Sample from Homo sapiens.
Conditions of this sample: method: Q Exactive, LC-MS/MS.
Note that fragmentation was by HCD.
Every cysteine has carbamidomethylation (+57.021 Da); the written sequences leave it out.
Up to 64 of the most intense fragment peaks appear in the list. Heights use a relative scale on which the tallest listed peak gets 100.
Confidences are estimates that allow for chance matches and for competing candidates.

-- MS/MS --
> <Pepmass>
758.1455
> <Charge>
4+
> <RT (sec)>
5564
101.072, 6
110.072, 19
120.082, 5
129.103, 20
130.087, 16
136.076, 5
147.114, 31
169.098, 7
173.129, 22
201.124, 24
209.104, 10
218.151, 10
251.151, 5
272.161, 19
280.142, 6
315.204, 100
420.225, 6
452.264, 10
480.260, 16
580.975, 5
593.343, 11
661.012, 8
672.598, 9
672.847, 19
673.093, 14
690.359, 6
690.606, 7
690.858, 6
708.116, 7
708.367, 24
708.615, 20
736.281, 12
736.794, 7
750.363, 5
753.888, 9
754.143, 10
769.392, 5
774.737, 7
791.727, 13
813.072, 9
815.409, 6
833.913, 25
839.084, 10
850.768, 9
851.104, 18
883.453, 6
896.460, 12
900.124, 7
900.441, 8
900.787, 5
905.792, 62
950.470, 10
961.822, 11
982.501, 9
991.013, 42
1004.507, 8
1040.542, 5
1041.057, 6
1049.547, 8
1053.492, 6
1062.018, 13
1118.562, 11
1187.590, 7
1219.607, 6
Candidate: SIAAHLDNQVPVESPRAISRTNENDPAK (0.90)
PTMs: none
Molecular formula: C127H209N41O45
Intensity explained: 70%
Cleavages seen: 11 of 27
Protein match: Small ribosomal subunit protein mS29 (DAP3, P51398)
Residues: 31-58
Protein's organism: Homo sapiens
Neutral mass: 3028.553 Da
Residues the ladder does not order: S1-I2, N8-Q9, P11-D25
Matched peaks: 101.07 [imm. Q] | 110.07 [imm. H] | 129.10 [y1-H2O] | 130.09 [y1-NH3] | 147.11 [y1] | 169.10 [internal PA] | 173.13 [a2] | 201.12 [b2] | 209.10 [internal AH] | 218.15 [y2] | 251.15 [internal HL] | 272.16 [b3] | 280.14 [internal AAH] | 315.20 [y3] | 452.26 [a5] | 480.26 [b5] | 593.34 [b6] | 661.01 [y18^3] | 690.36 [b7-H2O] | 708.12 [y26^4] | 708.37 [b7] | 753.89 [precursor-NH3^4] | 754.14 [precursor-NH3^4+i] | 774.74 [y21^3] | 813.07 [y22^3] | 850.77 [y23^3] | 851.10 [y23^3+i] | 896.46 [y24^3] | 905.79 [b25^3] | 950.47 [b9] | 961.82 [b27^3] | 982.50 [y18-NH3^2] | 991.01 [y18^2] | 1040.54 [y19^2] | 1049.55 [b10]